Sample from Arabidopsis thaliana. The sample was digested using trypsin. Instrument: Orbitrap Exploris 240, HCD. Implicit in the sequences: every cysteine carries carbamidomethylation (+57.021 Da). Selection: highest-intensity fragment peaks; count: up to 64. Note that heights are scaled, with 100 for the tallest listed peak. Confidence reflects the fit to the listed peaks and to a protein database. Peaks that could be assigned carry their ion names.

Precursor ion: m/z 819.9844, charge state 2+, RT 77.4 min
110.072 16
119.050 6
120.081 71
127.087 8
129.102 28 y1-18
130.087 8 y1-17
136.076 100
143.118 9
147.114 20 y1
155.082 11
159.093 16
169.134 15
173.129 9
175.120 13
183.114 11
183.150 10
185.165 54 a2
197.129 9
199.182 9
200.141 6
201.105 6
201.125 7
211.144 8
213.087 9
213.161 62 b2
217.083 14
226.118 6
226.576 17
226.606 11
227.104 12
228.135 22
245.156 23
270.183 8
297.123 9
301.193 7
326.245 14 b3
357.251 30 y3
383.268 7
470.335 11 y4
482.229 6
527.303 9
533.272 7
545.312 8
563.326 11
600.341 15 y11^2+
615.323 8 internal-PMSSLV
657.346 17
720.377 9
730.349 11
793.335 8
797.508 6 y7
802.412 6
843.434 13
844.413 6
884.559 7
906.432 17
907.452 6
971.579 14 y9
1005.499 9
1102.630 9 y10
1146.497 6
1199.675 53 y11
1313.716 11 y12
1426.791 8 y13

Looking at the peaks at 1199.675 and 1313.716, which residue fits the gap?
The difference is 114.041, which corresponds to asparagine (N), residue mass 114.043.

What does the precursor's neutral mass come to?
1637.954 Da, i.e. (m/z − 1.00728) × 2.

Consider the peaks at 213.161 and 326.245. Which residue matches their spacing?
Observed difference: 113.084. Matching residue: leucine or isoleucine (L/I). Residue mass: 113.084.

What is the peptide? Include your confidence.
IVLNPMSSLVDIPLK [0.99]

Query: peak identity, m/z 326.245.
The peak at m/z 326.245 belongs to b3, i.e. the first 3 residues (IVL), charge 1+.

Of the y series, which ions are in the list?
y1, y3, y4, y7, y9, y10, y11, y12 and y13.